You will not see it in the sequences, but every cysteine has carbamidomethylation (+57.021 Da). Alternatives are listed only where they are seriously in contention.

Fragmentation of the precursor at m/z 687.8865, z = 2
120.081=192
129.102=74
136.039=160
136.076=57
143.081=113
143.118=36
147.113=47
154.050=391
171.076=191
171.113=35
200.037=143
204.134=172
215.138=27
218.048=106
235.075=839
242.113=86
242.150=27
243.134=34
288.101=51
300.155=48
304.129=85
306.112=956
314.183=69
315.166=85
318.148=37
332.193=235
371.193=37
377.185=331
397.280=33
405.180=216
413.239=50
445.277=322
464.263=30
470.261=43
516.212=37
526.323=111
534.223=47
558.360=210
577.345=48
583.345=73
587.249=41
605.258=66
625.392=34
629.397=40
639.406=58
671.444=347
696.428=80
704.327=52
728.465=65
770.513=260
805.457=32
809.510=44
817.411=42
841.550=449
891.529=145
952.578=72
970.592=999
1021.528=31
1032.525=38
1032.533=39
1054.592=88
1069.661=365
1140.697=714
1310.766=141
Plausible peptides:
- SM[+15.9949]AVEAVLLLQGK, 99%
Theoretical neutral mass: 1373.7588 Da
Share of listed intensity explained: 76%
Cleavages seen: 11 of 12
Neutral mass: 1373.758 Da
Fragment ions:
m/z 970.592: y9
m/z 306.112: b3
m/z 235.075: b2
m/z 1140.697: y11
m/z 841.550: y8
m/z 1069.661: y10
m/z 671.444: y6
m/z 377.185: a4
m/z 445.277: y4
m/z 770.513: y7
m/z 332.193: y3
m/z 405.180: b4
m/z 558.360: y5
m/z 171.076: b2-CH4SO
m/z 204.134: y2
m/z 242.113: b3-CH4SO
m/z 315.166: y3-NH3
m/z 129.102: y1-H2O
m/z 952.578: y9-H2O
m/z 314.183: y3-H2O
m/z 605.258: b6
m/z 704.327: b7
m/z 288.101: b3-H2O
m/z 413.239: EAVL internal
m/z 300.155: AVE internal
m/z 147.113: y1
m/z 534.223: b5
m/z 817.411: b8
m/z 587.249: b6-H2O
m/z 371.193: AVEA internal
m/z 516.212: b5-H2O
m/z 318.148: M[+15.9949]AV internal
m/z 143.118: AV-CO internal
m/z 171.113: AV internal
m/z 397.280: AVLL internal
m/z 242.150: LQ internal

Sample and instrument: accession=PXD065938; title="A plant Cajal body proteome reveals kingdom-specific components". The origin of the sample is Nicotiana benthamiana. Sample conditions: material: leaf nuclear fractions and isolated Cajal bodies; extract: fluorescence-activated sorted nuclei and particles, crosslink reversed; method: label-free, Orbitrap Exploris 480, top20 HCD; pooled peak list. Proteins were proteolysed with trypsin. Note that fragments of known charge are reported as if singly charged.